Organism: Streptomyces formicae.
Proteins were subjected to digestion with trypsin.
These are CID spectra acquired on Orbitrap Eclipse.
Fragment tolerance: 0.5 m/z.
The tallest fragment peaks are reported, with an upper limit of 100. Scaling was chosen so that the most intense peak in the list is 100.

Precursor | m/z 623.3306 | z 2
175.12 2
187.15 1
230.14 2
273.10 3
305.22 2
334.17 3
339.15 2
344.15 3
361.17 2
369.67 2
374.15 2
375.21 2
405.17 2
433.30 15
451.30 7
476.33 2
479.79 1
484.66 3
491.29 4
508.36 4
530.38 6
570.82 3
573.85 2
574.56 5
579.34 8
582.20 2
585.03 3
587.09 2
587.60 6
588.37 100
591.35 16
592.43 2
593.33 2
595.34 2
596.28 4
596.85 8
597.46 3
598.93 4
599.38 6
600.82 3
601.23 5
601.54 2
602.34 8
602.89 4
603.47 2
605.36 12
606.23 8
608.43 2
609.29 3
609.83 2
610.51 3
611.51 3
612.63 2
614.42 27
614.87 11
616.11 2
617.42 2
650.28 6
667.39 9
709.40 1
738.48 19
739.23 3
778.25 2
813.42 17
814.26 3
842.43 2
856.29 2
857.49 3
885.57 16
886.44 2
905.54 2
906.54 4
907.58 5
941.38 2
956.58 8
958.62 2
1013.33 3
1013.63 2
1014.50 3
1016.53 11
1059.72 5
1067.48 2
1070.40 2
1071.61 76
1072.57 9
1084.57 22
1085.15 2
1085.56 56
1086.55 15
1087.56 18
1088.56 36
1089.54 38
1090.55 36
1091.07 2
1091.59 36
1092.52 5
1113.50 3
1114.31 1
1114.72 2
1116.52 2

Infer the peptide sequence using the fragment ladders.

Precursor record: m/z 623.3306 | charge 2+ | neutral mass 1244.647 Da.

y series, C-terminal end first, starting from the mass of water plus a proton (19.018):
y1 175.12: +156.10 = R
y(n) 508.36: +333.24 = possibly F + W, or M(+15.99) + W
y(n) 813.42: +305.06 = a stretch that the mass alone does not identify
Going from the last y ion to the whole peptide (MH+): 432.23 = Q with the terminal +304.21

Take a proton (1.007) as the start and read the b series from the N-terminus:
b1 433.30: +432.29 = Q with the terminal +304.21
b3 667.39: +234.09 = possibly A + Y, or F + S, or H + P, or M(+15.99) + S
b4 738.48: +71.09 = A
b5 885.57: +147.09 = F
b6 956.58: +71.01 = A
b7 1071.61: +115.03 = D
Final b -> MH+ less water: 156.03 = R

Result: (tmtpro)-Q<234.09>AFADR, incomplete where a mass is shown.

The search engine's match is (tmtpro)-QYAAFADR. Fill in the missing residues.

234.09: YA, 234.100 by calculation
The whole peptide comes to 1244.647 Da, against 1244.647 measured.

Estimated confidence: 99%
Peaks accounted for:
175.12: y1
508.36: y4
813.42: y7
433.30: b1
667.39: b3
738.48: b4
885.57: b5
956.58: b6
1071.61: b7
491.29: y4-NH3
857.49: a5
579.34: y5 or b2-NH3
614.42: precursor-H2O++
814.26: y7 isotope
886.44: b5 isotope
1072.57: b7 isotope